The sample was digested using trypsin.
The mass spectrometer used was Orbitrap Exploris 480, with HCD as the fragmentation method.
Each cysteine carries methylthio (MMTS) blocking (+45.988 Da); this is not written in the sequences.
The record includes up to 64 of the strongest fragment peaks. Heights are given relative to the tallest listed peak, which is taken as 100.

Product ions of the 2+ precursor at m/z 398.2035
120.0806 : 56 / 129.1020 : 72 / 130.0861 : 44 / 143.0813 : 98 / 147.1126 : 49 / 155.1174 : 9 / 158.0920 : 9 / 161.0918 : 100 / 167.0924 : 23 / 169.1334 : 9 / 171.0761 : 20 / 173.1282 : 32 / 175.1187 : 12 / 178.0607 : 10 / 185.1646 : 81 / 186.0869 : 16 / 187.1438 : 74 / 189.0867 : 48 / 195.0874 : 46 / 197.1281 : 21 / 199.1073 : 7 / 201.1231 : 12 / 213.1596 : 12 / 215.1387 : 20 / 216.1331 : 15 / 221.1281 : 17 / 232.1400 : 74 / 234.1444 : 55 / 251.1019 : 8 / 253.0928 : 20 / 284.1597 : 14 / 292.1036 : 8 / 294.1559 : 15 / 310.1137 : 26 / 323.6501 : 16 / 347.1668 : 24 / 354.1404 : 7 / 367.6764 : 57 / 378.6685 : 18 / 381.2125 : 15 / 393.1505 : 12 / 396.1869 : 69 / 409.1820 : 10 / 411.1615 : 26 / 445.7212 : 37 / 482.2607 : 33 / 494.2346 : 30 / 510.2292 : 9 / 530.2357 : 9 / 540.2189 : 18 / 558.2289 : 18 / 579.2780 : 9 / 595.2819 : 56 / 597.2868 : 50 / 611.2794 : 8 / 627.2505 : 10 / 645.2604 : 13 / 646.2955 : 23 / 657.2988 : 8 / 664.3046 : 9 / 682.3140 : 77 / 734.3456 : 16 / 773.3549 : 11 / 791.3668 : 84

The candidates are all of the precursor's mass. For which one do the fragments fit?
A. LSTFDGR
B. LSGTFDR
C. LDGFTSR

Option A. Matched ions (b and y): 7 for A, 4 for B and 2 for C.

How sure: 99%
Labelled peaks: 682.3140 is y6, 232.1400 is y2, 595.2819 is y5, 120.0806 is immonium F, 173.1282 is a2, 494.2346 is y4, 347.1668 is y3, 284.1597 is b3-H2O, 175.1187 is y1, 201.1231 is b2, 664.3046 is y6-H2O, 158.0920 is y1-NH3